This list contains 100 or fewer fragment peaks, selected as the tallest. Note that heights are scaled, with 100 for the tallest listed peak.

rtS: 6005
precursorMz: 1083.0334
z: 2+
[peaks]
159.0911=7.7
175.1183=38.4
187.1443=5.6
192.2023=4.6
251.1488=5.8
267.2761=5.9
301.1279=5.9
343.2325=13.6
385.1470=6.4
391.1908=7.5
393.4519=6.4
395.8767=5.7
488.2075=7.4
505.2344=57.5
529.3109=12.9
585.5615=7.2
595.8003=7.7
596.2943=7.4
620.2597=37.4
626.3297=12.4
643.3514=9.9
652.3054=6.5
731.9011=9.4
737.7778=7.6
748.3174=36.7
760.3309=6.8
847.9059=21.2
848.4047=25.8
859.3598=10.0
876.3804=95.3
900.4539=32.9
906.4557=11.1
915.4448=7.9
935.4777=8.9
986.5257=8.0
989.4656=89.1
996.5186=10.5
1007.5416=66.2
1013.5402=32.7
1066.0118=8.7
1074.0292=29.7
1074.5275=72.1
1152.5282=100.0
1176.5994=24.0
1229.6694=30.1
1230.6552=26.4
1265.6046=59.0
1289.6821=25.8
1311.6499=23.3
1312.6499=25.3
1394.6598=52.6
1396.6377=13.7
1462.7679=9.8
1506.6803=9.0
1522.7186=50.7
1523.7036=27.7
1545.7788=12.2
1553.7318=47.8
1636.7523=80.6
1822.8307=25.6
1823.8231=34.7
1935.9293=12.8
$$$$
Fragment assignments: {"y1": 175.1183, "y3": 391.1908, "y4": 505.2344, "y5": 620.2597, "y6": 748.3174, "y7": 876.3804, "y8": 989.4656, "y9": 1152.5282, "y10": 1265.6046, "y11": 1394.6598, "y12": 1522.7186, "y13": 1636.7523, "y14": 1822.8307, "y15": 1935.9293, "b3": 343.2325, "b4": 529.3109, "b5": 643.3514, "b7": 900.4539, "b8": 1013.5402, "b9": 1176.5994, "b10": 1289.6821, "y4-NH3": 488.2075, "y7-NH3": 859.3598, "b5-NH3": 626.3297, "b8-NH3": 996.5186, "prec-H2O^2": 1074.0292, "prec-NH3^2": 1074.5275, "int. WN": 301.1279, "immonium W": 159.0911, "y14+i": 1823.8231}
Top candidate: KTLWNQELYIQQDNSER
Certainty: 99%
Chemical formula: C94H145N27O32 | Explained intensity: 70% | Backbone bonds with an ion: 14 of 16 | Protein match: G-patch domain and KOW motifs-containing protein (GPKOW, Q92917) | Protein positions: 315-331 | Neutral mass: 2164.052 Da

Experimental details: The origin of the sample is Homo sapiens. Recorded for this sample: strain: K562; treatment: none (nuclear proteome); extract: nuclear extract, FASP digest; method: label-free, SAX fractionation; fraction: SAX pH 6. Proteolytic enzyme: trypsin. Fragmentation | HCD.